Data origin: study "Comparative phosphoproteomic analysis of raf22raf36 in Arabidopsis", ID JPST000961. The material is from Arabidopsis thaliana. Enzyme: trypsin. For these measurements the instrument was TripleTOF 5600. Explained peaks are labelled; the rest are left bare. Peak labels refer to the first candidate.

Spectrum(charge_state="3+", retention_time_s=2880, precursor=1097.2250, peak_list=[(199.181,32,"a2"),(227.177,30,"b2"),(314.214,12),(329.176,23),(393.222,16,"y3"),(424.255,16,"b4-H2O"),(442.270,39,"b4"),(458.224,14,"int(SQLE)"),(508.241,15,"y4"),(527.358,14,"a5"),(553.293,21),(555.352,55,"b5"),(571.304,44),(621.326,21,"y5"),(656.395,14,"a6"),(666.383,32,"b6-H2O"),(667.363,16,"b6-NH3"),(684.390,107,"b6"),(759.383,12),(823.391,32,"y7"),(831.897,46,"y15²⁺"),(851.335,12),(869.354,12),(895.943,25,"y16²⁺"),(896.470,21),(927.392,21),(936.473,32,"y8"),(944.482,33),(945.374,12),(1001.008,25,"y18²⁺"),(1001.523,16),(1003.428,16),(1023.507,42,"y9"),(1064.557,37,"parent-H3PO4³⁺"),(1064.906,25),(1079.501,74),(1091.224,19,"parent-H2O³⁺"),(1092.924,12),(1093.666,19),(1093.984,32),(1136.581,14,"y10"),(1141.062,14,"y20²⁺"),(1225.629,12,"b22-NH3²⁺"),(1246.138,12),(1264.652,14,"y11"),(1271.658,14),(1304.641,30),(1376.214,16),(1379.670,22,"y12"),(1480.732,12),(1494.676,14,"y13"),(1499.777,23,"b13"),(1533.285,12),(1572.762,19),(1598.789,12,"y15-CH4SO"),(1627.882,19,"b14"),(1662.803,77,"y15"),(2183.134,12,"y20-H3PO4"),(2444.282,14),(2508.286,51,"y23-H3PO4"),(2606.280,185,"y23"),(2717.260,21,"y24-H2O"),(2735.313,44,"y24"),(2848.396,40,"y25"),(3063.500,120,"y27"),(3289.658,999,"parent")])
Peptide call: IISQLEPEVLS[+79.9663]PIKPADDQLSLSDLDM[+15.9949]VK (firm)
Mods: phosphorylation on S11 and oxidation on M27; Formula: C141H238N33O52PS; Matched intensity: 81%; Bond coverage: 18 of 28; Measured neutral mass: 3288.653 Da